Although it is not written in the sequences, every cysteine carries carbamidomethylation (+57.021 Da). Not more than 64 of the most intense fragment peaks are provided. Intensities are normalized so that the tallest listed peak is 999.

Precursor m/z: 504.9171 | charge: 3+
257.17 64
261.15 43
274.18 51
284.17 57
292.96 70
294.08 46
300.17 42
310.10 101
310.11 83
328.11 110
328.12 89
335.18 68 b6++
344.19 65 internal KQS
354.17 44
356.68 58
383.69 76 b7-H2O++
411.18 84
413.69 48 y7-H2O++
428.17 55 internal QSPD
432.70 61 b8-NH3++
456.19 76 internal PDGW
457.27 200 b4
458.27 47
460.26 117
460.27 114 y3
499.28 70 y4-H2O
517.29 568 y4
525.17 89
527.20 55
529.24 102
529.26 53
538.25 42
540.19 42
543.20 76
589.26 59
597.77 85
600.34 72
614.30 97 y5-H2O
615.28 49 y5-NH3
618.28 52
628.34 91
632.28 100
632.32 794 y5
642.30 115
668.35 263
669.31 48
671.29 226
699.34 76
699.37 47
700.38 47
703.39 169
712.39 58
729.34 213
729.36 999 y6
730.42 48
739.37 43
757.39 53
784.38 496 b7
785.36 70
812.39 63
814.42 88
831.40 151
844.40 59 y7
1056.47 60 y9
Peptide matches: {"LKQSPDDPDGWVR": 0.99}
Modifications: none | Theoretical neutral mass: 1511.7369 Da | Bonds covered: 6 of 12 | Source protein: Cytochrome c-type biogenesis protein ccmI (CCNA_02850, A0A0H3CBP2) | Organism: Caulobacter vibrioides | Measured neutral mass: 1511.729 Da

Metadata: Organism(s): Caulobacter vibrioides NA1000. Conditions of this sample: strain: NA1000; medium: PYE. The digest was prepared with trypsin. Instrument | timsTOF Pro.